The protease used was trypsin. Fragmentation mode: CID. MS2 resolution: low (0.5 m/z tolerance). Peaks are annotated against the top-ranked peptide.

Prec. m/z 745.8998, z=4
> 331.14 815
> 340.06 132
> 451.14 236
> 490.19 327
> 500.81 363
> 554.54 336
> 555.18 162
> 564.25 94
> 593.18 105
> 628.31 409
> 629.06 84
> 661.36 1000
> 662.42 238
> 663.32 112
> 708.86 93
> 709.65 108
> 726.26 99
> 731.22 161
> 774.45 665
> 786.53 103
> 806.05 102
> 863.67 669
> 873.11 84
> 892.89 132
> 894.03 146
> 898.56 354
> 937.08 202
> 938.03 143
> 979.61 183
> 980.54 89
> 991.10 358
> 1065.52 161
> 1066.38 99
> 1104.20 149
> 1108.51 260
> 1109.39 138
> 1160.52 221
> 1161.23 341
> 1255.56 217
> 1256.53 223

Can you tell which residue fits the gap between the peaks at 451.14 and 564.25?
A gap of 113.11 fits leucine or isoleucine (L/I), residue mass 113.08.

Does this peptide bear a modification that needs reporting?
Yes; an iTRAQ 8-plex tag on the N-terminus and an iTRAQ 8-plex tag on K21.

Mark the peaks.
331.14 = y3(2+) | 451.14 = y1 | 490.19 = b6(2+) | 500.81 = y6(2+) | 564.25 = y2 | 661.36 = y3 | 662.42 = y3+i | 774.45 = y4 | 806.05 = b11(2+) or y12-H2O(2+) | 863.67 = y13(2+) | 898.56 = b13(2+) | 937.08 = y14(2+) | 991.10 = b15(2+) | 1104.20 = b17(2+) | 1108.51 = b7 or y17(2+) | 1160.52 = b18(2+) | 1255.56 = b8 | 1256.53 = y9 or b20-H2O(2+)

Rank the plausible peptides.
(itraq8)-VDFVDVEFPEENAGQPEIPLK(itraq8)
P(correct): 99%
Close rivals: none